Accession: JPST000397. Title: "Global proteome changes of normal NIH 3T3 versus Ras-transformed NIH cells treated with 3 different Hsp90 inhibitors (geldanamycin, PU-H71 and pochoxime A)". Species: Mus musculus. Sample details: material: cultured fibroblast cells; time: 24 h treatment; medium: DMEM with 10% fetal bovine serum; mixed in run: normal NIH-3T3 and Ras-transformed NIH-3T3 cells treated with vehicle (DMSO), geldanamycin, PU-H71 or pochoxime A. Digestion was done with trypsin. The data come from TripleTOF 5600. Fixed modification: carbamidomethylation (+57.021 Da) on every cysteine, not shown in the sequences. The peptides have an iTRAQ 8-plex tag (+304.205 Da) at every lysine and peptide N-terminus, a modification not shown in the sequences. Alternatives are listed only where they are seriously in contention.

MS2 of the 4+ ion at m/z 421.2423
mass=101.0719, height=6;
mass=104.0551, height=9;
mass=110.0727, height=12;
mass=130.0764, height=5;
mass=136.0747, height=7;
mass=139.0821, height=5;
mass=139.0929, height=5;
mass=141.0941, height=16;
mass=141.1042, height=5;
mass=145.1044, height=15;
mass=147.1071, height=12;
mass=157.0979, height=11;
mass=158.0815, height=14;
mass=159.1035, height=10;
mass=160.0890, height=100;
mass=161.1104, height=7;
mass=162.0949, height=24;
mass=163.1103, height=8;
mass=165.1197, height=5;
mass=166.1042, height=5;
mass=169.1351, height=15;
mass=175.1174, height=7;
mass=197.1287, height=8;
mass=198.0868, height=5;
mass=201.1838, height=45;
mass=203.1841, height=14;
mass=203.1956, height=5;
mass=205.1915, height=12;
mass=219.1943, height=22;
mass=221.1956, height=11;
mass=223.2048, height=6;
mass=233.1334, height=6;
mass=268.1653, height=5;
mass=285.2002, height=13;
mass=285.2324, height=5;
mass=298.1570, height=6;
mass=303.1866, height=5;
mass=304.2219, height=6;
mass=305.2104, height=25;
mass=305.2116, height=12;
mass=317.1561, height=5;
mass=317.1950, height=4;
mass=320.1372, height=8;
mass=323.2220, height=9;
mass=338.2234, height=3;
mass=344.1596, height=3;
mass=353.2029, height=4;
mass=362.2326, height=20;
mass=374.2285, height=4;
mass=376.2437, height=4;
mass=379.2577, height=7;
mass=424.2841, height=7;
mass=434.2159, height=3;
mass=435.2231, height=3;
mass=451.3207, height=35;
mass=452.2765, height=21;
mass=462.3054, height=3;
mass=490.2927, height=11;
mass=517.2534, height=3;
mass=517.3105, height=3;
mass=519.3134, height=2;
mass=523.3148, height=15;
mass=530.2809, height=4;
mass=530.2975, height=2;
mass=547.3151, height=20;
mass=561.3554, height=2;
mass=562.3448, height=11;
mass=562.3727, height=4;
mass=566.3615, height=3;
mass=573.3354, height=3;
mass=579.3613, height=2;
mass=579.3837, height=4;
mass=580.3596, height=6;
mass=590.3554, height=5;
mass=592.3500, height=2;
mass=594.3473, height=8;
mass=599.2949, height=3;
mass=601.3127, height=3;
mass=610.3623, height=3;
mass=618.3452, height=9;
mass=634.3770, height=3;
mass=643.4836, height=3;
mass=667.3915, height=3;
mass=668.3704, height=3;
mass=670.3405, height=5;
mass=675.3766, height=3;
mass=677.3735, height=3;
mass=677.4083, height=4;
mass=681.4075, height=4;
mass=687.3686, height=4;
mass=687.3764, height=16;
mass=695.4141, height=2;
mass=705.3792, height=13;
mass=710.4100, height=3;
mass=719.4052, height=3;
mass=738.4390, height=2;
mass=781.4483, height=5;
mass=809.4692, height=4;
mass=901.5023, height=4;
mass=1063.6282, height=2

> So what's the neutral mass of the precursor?
Neutral mass: 1680.940 Da; formula: (m/z − 1.00728) × 4.

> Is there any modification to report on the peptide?
Negative.

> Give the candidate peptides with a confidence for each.
#1 GQGASPVAMQK | 0.99

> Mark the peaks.
* 101.0719 = imm Q
* 104.0551 = imm M
* 305.2116 = whole tag
* 362.2326 = b1
* 451.3207 = y1
* 462.3054 = a2
* 490.2927 = b2
* 519.3134 = a3
* 530.2809 = b3-NH3
* 547.3151 = b3
* 562.3448 = y2-NH3
* 579.3837 = y2
* 590.3554 = a4
* 601.3127 = b4-NH3
* 618.3452 = b4
* 687.3764 = b5-H2O
* 705.3792 = b5
* 710.4100 = y3
* 781.4483 = y4
* 901.5023 = b7